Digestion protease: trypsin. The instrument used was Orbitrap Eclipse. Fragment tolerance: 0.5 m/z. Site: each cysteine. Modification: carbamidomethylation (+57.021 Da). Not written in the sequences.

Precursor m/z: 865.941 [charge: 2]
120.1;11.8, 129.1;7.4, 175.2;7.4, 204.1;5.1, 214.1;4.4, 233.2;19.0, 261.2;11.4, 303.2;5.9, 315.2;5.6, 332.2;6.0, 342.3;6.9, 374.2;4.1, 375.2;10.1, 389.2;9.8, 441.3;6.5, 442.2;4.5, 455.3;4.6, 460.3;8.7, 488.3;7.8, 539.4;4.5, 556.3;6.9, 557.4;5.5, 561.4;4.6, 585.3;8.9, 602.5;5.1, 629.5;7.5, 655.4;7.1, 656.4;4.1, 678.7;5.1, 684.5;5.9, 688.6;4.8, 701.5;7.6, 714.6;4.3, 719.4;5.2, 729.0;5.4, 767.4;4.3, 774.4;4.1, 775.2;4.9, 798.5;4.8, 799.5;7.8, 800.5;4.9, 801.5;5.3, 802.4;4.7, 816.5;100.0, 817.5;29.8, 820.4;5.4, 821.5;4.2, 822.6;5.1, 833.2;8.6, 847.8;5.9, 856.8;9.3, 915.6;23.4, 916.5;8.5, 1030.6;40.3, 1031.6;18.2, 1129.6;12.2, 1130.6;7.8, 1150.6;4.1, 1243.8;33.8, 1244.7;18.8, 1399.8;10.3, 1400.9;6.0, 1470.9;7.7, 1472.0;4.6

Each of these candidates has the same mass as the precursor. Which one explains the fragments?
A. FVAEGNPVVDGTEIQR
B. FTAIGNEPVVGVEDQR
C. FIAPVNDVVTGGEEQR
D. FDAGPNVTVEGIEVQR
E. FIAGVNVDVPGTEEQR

E fits best. Totals of matched b and y ions: 3 for A, 3 for B, 9 for C, 9 for D and 17 for E.

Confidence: confident, 99%
Fragment matches: [(175.2, "y(1)"), (233.2, "a(2)"), (261.2, "b(2)"), (303.2, "y(2)"), (332.2, "b(3)"), (389.2, "b(4)"), (460.3, "a(5)"), (488.3, "b(5)"), (561.4, "y(4)"), (585.3, "b(6)-NH3"), (602.5, "b(6)"), (684.5, "b(7)-NH3"), (701.5, "b(7)"), (719.4, "y(6)"), (816.5, "y(7) or b(8)"), (856.8, "parent-H2O 2+"), (915.6, "y(8) or b(9)"), (1030.6, "y(9)"), (1031.6, "y(9) 13C"), (1129.6, "y(10)"), (1130.6, "y(10) 13C"), (1243.8, "y(11)"), (1244.7, "y(11) 13C"), (1399.8, "y(13)"), (1470.9, "y(14)"), (1472.0, "y(14) 13C")]